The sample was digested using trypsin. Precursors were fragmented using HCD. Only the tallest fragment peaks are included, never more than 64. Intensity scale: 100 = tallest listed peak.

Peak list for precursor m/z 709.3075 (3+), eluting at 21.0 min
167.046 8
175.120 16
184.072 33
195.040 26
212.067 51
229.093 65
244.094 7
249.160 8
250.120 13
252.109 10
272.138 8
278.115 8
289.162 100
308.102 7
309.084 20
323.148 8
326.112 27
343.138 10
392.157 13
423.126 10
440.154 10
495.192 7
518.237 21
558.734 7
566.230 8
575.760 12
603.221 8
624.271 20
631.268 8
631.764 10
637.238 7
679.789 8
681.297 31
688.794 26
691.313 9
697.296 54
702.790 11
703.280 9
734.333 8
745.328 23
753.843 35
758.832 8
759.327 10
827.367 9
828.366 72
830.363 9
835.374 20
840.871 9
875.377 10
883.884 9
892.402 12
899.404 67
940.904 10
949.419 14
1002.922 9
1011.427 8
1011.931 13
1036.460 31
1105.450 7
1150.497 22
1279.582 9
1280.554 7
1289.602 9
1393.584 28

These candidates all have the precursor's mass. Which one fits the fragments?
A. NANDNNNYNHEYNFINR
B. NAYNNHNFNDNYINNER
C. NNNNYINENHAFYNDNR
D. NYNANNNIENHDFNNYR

It is C, NNNNYINENHAFYNDNR.

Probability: 99%
Assignments: 289.162 y2 | 828.366 y6 | 899.404 y7 | 229.093 b2 | 697.296 y11++ | 212.067 b2-NH3 | 753.843 y12++ | 1036.460 y8 | 681.297 y5 | 1393.584 y11 | 326.112 b3-NH3 | 688.794 y11-NH3++ | 745.328 y12-NH3++ | 1150.497 y9 | 518.237 y4 | 835.374 y13++ | 175.120 y1 | 949.419 y15++ | 392.157 NNY internal | 250.120 NY-CO internal | 575.760 y9++ | 892.402 y14++ | 440.154 b4-NH3 | 343.138 b3 | 940.904 y15-NH3++ | 252.109 NH internal | 631.764 y10-NH3++ | 883.884 y14-NH3++ | 323.148 NHA internal | 631.268 y10-H2O++ | 278.115 NY internal | 272.138 y2-NH3 | 603.221 b5-NH3 | 1280.554 b11-H2O | 244.094 NE internal